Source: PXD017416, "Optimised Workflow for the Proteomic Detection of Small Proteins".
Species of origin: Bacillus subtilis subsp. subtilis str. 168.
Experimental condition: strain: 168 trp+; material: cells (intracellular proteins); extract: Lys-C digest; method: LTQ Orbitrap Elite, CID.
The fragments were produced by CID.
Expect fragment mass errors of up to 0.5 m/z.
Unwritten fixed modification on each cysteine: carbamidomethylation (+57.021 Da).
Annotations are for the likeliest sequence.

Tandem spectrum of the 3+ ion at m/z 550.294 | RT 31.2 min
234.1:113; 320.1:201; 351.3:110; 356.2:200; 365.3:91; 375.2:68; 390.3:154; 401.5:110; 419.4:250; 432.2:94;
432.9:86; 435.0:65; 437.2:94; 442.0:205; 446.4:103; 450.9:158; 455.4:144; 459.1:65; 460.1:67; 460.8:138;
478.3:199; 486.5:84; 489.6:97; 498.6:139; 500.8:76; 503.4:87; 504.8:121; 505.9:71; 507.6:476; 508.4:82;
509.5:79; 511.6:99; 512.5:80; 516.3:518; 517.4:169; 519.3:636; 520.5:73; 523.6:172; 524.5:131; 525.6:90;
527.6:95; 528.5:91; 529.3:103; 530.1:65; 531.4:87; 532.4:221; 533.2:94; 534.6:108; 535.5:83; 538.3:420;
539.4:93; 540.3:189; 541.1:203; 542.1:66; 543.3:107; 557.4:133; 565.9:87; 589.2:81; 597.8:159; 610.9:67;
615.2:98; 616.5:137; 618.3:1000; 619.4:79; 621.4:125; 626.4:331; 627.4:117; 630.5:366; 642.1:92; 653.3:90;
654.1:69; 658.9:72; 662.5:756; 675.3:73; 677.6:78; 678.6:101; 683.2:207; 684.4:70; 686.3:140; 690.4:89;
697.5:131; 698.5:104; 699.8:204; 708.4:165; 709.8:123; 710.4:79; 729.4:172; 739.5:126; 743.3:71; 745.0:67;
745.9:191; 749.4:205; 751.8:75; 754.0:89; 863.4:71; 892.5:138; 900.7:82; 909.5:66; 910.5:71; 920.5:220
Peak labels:
ion	m/z
y2	234.1
b7²⁺	365.3
y7²⁺	375.2
y4	390.3
y8²⁺	432.2
b9²⁺	450.9
y9²⁺	460.8
b10²⁺	516.3
y5	519.3
y5 13C	520.5
b11²⁺	565.9
y6	618.3
y6 13C	619.4
b12²⁺	630.5
b13²⁺	658.9
b14²⁺	708.4
b7	729.4
y14²⁺	745.9
y7	749.4
b15²⁺	751.8
y8	863.4
y9	920.5
Best candidate: GTTRSLLGNMVEGVSK
How sure: 0.99
Calculated monoisotopic mass: 1647.8614 Da; Backbone bonds with an ion: 10 of 15; Neutral mass: 1647.860 Da